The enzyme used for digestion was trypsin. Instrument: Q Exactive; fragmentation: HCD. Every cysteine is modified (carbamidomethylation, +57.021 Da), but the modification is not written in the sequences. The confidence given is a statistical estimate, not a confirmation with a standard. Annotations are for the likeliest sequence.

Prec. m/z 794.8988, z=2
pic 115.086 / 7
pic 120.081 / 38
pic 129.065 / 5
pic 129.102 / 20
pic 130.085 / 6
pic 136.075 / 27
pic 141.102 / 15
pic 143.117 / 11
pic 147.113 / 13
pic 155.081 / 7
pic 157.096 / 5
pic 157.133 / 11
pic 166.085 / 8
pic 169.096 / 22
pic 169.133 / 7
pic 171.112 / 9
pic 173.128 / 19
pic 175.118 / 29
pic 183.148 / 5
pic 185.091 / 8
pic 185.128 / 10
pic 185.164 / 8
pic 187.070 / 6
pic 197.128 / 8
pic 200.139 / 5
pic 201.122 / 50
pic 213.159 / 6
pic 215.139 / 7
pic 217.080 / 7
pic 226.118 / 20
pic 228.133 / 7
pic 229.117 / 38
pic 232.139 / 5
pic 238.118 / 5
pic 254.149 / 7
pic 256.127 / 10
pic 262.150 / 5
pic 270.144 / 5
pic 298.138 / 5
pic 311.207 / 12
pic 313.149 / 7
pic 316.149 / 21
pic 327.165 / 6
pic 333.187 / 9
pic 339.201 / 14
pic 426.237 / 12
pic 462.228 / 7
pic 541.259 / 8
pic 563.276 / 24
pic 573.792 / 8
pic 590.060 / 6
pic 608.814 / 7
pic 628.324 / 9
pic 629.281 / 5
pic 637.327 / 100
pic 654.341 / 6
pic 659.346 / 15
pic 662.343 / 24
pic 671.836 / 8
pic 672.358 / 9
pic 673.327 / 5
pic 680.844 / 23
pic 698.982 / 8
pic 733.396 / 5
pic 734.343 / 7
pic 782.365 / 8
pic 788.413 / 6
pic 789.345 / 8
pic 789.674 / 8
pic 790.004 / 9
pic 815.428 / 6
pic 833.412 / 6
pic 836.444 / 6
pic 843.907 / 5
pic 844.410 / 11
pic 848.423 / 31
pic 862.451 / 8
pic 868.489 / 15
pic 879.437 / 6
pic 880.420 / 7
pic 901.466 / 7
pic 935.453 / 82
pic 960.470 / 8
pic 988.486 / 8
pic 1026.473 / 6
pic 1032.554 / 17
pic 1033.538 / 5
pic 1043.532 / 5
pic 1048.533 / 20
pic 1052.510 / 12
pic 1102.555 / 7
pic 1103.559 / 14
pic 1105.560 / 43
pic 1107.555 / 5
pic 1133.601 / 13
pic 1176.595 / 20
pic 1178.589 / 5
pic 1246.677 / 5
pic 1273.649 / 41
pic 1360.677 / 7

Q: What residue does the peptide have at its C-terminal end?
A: R, arginine.

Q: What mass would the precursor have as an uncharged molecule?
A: 1587.783 Da; that is (m/z − 1.00728) times 2.

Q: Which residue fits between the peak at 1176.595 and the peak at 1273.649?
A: They sit 97.054 apart, and that matches proline (P) (residue mass 97.053).

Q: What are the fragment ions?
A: 175.118 y1, 262.150 y2, 333.187 y3, 462.228 y4, 563.276 y5, 662.343 y6, 848.423 y7, 935.453 y8, 1048.533 y9, 1105.560 y10, 1176.595 y11, 1273.649 y12, 637.327 y12++, 1360.677 y13, 680.844 y13++, 229.117 b2, 316.149 b3, 541.259 b6, 654.341 b7, 628.324 y12-H2O++, 671.836 y13-H2O++, 298.138 b3-H2O, 201.122 a2, 129.065 internal-AG, 141.102 internal-PA-CO, 143.117 internal-GL-CO, 157.096 internal-SP-CO, 169.096 internal-PA, 171.112 internal-GL, 185.091 internal-SP, 226.118 internal-PAG, 238.118 internal-SPA-H2O, 256.127 internal-SPA, 313.149 internal-SPAG, 339.201 internal-PAGL

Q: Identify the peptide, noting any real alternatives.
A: DLSPAGLSWVTEASR 0.99

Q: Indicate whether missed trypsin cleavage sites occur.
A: There are none.

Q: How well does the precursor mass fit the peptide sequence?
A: Referenced to the computed m/z of 794.9019, the error is -3.9 ppm.